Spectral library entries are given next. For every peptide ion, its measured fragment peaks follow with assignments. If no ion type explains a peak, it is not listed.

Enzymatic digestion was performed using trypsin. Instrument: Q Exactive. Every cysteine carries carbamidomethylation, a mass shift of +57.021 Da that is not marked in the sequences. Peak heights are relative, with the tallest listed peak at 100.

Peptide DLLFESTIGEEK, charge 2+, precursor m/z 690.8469
> 120.081 45 "imm. F"
> 129.102 15 "y1-H2O"
> 147.113 12 "y1"
> 201.123 100 "a2"
> 229.119 90 "b2"
> 342.202 22 "b3"
> 462.221 14 "y4"
> 763.387 14 "y7"
> 892.427 44 "y8"
> 1039.496 83 "y9"
Reliability: high

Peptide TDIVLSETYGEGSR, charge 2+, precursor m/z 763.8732
> 217.081 52 "b2"
> 319.172 16 "y3"
> 330.167 100 "b3"
> 429.231 20 "b4"
> 505.233 19 "y5"
> 769.349 22 "y7"
> 985.415 92 "y9"
> 1098.513 67 "y10"
> 1197.576 27 "y11"
Reliability: high

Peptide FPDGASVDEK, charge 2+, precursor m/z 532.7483
> 185.092 18 "int. PD-CO"
> 213.087 39 "int. PD"
> 217.134 28 "a2"
> 245.130 16 "b2"
> 258.146 63 "y2-H2O"
> 270.108 16 "int. PDG"
> 276.156 67 "y2"
> 341.145 20 "int. PDGA"
> 391.184 27 "y3"
> 459.215 43 "y9++"
> 577.282 24 "y5"
> 648.318 7 "y6"
> 705.341 57 "y7"
> 789.335 8 "b8"
> 802.353 7 "y8-H2O"
> 820.369 100 "y8"
> 917.419 27 "y9"
Reliability: high

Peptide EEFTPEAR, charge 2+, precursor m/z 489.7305
> 70.066 62 "imm. P"
> 74.061 15 "imm. T"
> 84.045 54 "imm. E-H2O"
> 102.055 45 "a1"
> 120.081 100 "imm. F"
> 175.119 51 "y1"
> 246.156 30 "y2"
> 472.253 79 "y4"
> 573.296 15 "y5"
> 720.372 16 "y6"
Reliability: high